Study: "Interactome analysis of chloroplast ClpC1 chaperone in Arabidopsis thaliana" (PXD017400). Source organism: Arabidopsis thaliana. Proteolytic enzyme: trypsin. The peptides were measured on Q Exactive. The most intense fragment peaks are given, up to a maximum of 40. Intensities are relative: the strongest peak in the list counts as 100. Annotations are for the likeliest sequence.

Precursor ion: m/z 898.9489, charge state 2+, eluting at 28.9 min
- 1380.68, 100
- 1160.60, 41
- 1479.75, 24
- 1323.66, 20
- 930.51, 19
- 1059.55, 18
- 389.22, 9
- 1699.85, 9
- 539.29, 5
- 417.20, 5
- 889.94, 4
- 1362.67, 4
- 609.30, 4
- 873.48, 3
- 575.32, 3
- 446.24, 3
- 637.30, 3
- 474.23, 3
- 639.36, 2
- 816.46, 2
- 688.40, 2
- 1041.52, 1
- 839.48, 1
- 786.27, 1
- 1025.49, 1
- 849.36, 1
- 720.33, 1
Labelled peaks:
y5	575.32
y6 +L	688.40
y7 +Q	816.46
y8 +G	873.48
y9 +G	930.51
y10 +E	1059.55
y11 +T	1160.60
y12 +Y	1323.66
y13 +G	1380.68
y14 +V	1479.75
y16 +GY	1699.85
b6	637.30
y13-H2O	1362.67
b7-H2O	720.33
precursor-H2O++	889.94
Best candidate: PGYVGYTEGGQLTEAVR
Match confidence: very strong, 99%
Modified residues: none
Calculated mass: 1795.8741 Da
Precursor error: +5.1 ppm
Share of listed intensity explained: 87%
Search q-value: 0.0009
Neutral mass: 1795.883 Da
Termini: one end was not made by the enzyme
Residues the ladder does not order: G2-Y3, T13-R17